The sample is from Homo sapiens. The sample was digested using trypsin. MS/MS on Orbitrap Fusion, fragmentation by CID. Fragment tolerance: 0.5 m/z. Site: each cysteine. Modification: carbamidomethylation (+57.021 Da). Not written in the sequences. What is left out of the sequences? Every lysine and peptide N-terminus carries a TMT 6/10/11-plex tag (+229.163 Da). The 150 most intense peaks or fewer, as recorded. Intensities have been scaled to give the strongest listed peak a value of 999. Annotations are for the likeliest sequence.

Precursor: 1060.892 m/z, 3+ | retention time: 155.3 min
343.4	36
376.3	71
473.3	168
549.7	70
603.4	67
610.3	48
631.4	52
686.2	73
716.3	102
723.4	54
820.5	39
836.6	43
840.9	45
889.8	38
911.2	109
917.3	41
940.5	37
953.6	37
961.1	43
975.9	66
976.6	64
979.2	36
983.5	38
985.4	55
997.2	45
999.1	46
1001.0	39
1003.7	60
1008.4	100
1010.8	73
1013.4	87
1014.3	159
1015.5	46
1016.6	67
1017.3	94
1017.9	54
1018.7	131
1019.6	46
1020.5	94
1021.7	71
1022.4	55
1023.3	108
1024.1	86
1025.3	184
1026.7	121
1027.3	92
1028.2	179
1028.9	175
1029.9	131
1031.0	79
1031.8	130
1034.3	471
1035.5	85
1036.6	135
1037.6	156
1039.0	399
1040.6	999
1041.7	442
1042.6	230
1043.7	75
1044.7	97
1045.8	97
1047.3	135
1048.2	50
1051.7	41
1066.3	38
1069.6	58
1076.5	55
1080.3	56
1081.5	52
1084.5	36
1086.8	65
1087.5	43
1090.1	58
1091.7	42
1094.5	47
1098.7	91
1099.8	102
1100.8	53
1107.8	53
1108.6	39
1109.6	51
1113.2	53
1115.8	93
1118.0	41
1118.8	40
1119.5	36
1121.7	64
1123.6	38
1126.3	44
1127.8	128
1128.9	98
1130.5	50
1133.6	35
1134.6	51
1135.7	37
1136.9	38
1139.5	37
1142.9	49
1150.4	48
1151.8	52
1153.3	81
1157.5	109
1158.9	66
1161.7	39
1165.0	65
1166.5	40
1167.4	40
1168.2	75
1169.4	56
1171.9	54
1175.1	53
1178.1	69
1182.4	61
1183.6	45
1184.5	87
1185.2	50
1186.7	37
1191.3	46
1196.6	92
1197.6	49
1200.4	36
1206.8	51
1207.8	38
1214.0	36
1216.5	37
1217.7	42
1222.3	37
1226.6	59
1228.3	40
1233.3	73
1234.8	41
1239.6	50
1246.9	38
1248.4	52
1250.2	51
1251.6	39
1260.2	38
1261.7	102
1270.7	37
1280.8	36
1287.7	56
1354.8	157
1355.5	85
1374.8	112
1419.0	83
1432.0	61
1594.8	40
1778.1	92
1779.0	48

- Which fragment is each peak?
  376.3 [y1+ +K] | 473.3 [y2+ +P] | 610.3 [y3+ +H] | 723.4 [y4+ +L] | 836.6 [y5+ +I] | 983.5 [y6+ +F] | 1127.8 [y8+ +GS] | 1184.5 [y19++] | 1419.0 [y23++] | 686.2 [b4+] | 985.4 [b7+ +QGN] | 1261.7 [b9+ +LY] | 1374.8 [b10+ +I] | 716.3 [b11++ +G] | 1594.8 [b12+ +Y] | 1027.3 [b16++] | 1099.8 [b18++ +GS] | 1018.7 [b16-H2O++] | 1047.3 [b17-H2O++] | 1098.7 [y17++ or b8+] | 1354.8 [y10+ or b22++] | 1128.9 [y8+ iso1]

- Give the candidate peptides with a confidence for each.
  DPEDQGNLYIGYTMQVGSFILHPK
Estimated confidence: firm, 99%

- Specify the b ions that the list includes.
  b4, b7, b9, b10, b11, b12, b16 and b18.

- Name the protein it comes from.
  Integrin alpha-3 (ITGA3, P26006), residues 241 to 264.

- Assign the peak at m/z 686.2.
  m/z 686.2: b4+, the first 4 residues (DPED), charge 1+.